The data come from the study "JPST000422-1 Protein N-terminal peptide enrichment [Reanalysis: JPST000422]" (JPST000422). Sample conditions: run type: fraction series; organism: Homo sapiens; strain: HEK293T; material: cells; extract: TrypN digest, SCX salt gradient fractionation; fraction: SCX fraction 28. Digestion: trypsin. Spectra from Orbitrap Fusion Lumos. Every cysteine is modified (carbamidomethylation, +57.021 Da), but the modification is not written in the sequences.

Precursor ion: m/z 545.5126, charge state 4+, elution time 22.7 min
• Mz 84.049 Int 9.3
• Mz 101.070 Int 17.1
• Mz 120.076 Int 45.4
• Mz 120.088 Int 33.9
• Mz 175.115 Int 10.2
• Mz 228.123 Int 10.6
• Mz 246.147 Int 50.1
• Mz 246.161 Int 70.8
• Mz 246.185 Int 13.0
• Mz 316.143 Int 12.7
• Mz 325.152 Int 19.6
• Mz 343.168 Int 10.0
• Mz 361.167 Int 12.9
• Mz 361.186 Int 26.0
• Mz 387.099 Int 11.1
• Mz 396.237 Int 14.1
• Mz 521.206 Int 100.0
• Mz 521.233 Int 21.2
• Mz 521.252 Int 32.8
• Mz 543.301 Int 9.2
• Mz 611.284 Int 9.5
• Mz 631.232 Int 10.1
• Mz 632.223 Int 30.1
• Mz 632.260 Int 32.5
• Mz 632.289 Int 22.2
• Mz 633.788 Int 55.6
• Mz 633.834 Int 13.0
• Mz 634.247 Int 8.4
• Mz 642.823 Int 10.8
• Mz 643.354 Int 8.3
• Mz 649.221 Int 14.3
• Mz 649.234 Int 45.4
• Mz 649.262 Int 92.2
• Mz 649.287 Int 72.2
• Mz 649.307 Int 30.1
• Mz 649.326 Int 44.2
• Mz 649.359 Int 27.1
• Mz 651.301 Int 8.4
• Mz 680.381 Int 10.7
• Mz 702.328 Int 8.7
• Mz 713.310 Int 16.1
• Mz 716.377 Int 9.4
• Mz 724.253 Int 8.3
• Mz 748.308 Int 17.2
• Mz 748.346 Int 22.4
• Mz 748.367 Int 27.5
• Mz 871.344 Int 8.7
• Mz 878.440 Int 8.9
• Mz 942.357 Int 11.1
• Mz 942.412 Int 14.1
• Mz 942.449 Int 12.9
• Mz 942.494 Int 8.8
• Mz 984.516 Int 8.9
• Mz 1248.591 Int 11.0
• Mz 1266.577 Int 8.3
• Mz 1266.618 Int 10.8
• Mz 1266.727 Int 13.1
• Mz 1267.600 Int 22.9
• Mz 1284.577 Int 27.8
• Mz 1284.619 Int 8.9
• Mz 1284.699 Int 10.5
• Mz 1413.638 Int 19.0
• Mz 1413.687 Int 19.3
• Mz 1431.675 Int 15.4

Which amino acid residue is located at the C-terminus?
The residue is arginine (R).

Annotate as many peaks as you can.
521.21 (y4), 649.26 (y5), 246.16 (y2), 633.79 (b12-H2O^2), 632.26 (y5-NH3), 1284.58 (b12), 361.19 (y3), 1267.60 (b12-NH3), 748.35 (y6), 325.15 (y5^2), 1413.64 (b13-H2O), 101.07 (imm Q), 1431.68 (b13), 942.41 (b8), 396.24 (b4), 316.14 (y5-H2O^2), 680.38 (b6), 175.12 (y1), 343.17 (y3-H2O), 543.30 (b5), 1266.58 (b12-H2O)

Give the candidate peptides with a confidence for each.
GPQLFHM(ox)DPSGTFVQCDAR
Confidence: confident
Alternative assignments: none

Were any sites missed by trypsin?
The peptide contains none.

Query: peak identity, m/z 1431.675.
Ion b13 is the peak at m/z 1431.675: the first 13 residues (GPQLFHMDPSGTF), charge 1+.

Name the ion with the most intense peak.
Identity of m/z 521.206: y4 - the last 4 residues (CDAR), charge 1+.